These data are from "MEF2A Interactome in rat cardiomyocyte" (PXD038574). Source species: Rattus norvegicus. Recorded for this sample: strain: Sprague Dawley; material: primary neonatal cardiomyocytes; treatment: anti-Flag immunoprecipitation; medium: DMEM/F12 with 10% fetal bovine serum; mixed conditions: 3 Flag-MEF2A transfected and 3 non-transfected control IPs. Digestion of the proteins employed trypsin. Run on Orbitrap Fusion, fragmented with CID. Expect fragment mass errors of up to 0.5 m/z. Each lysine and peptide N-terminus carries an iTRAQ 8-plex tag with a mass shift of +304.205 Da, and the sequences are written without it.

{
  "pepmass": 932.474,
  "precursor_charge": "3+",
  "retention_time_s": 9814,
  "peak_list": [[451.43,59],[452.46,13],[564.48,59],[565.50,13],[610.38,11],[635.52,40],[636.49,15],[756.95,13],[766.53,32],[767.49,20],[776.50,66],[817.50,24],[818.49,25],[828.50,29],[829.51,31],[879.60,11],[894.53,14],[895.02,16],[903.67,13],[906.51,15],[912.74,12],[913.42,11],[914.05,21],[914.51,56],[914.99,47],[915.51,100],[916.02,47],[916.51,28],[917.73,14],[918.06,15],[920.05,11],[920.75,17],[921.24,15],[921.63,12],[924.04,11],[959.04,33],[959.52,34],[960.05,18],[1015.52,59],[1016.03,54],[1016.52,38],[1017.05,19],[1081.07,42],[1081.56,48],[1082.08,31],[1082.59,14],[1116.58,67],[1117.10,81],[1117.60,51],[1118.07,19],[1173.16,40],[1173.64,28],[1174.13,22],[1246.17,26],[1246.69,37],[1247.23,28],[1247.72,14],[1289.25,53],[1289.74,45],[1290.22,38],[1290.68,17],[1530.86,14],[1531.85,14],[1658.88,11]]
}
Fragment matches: 451.43: y1, 452.46: y1 isotope, 564.48: y2, 565.50: y2 isotope, 635.52: y3, 636.49: y3 isotope, 756.95: b10-H2O++, 766.53: y4, 767.49: y4 isotope, 879.60: y5, 894.53: b12++, 959.04: b13++, 1015.52: b14++, 1081.07: b15++, 1116.58: b16++, 1173.16: b17++, 1530.86: b10, 1531.85: b10 isotope, 1658.88: b11
Putative peptide: SDLEM[Oxidation]QYETLQEELMALK
Assignment confidence: 90%
Chemical formula: C107[13C]14H199N27[15N]2O41S2; Theoretical neutral mass: 2794.4230 Da; Cleavages seen: 8 of 17; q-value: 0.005; Observed mass: 2794.400 Da; Residues whose order the peaks leave open: S1-L10